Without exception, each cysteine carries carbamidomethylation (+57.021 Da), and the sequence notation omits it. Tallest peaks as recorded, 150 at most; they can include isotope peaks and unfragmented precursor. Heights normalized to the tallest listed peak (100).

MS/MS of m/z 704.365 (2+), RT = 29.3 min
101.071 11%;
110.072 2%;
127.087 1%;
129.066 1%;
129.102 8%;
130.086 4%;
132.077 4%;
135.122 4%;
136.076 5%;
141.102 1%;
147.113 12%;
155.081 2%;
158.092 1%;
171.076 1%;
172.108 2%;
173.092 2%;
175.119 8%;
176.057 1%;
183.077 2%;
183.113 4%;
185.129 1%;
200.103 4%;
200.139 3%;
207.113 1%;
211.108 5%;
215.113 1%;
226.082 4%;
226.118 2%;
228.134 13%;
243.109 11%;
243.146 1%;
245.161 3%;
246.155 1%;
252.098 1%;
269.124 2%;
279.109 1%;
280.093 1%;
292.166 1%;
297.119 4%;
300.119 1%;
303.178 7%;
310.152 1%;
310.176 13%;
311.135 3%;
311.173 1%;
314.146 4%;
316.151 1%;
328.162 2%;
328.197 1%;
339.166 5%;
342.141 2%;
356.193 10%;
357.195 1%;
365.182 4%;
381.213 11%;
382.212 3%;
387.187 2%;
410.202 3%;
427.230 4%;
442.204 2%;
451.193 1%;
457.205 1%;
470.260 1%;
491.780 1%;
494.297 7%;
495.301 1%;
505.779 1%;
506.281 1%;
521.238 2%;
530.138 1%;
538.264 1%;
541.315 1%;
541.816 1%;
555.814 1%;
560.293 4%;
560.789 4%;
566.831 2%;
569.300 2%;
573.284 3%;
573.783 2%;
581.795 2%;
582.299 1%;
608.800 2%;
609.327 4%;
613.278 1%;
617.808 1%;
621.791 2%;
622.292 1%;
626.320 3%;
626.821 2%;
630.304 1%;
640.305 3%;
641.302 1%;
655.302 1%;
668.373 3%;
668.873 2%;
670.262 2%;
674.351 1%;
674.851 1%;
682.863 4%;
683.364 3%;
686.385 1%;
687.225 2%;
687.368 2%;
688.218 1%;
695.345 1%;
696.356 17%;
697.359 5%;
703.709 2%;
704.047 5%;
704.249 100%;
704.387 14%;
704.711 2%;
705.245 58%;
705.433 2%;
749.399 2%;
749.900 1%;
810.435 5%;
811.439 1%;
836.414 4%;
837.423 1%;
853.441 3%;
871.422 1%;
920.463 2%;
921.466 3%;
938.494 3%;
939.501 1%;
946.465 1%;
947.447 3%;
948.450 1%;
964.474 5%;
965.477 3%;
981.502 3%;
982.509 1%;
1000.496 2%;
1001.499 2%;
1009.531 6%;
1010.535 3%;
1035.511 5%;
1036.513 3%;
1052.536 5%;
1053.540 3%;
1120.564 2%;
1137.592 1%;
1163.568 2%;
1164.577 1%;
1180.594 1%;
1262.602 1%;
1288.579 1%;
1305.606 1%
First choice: INQAQR[Deamidated]SDIAYK (90%)
Chemical formula: C60H98N18O21
Calculated monoisotopic mass: 1406.7154 Da
Share of listed intensity explained: 37%
Bond coverage: 10 of 11
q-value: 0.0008
Organism: Mus musculus
Precursor neutral mass: 1406.715 Da
Order not shown by the fragments: I1-N2
Ions assigned:
| m/z | ion |
|---|---|
| 147.113 | y1 |
| 310.176 | y2 |
| 381.213 | y3 |
| 494.297 | y4 |
| 609.327 | y5 |
| 696.356 | y6 |
| 853.441 | y7 |
| 981.502 | y8 |
| 1052.536 | y9 |
| 1180.594 | y10 |
| 228.134 | b2 |
| 356.193 | b3 |
| 427.230 | b4 |
| 129.102 | y1-H2O |
| 130.086 | y1-NH3 |
| 292.166 | y2-H2O |
| 836.414 | y7-NH3 |
| 964.474 | y8-NH3 |
| 1035.511 | y9-NH3 |
| 1163.568 | y10-NH3 |
| 581.795 | y10-H2O^2 |
| 211.108 | b2-NH3 |
| 339.166 | b3-NH3 |
| 410.202 | b4-NH3 |
| 538.264 | b5-NH3 |
| 695.345 | b6-NH3 |
| 200.139 | a2 |
| 328.197 | a3 |
| 172.108 | QA-CO internal |
| 185.129 | IA internal |
| 200.103 | QA internal |
| 215.113 | NQ-CO internal |
| 243.109 | NQ internal |
| 314.146 | NQA internal |
| 316.151 | SDI internal |
| 328.162 | QAQ internal |
| 387.187 | SDIA internal |
| 442.204 | NQAQ internal |
| 101.071 | imm Q |
| 136.076 | imm Y |
| 357.195 | b3 13C |
| 495.301 | y4 13C |
| 582.299 | y10-H2O^2 13C |
| 697.359 | y6 13C |
| 837.423 | y7-NH3 13C |
| 965.477 | y8-NH3 13C |
| 982.509 | y8 13C |
| 1036.513 | y9-NH3 13C |
| 1053.540 | y9 13C |
| 1164.577 | y10-NH3 13C |

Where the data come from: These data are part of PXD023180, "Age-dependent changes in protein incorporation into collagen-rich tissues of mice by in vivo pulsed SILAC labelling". Origin (species): Mus musculus. Male mice were fed a heavy-lysine SILAC diet for 3-week pulses at different ages (weaning to 7 weeks, with or without a 3-week light chase; 12–15 weeks; 42–45 weeks). The study measured new protein incorporation into cartilage, bone, skin and plasma to follow proteome turnover during skeletal growth and ageing. The sample: treatment: pulsed SILAC heavy lysine diet. The sample was digested using trypsin. Fragmented by HCD.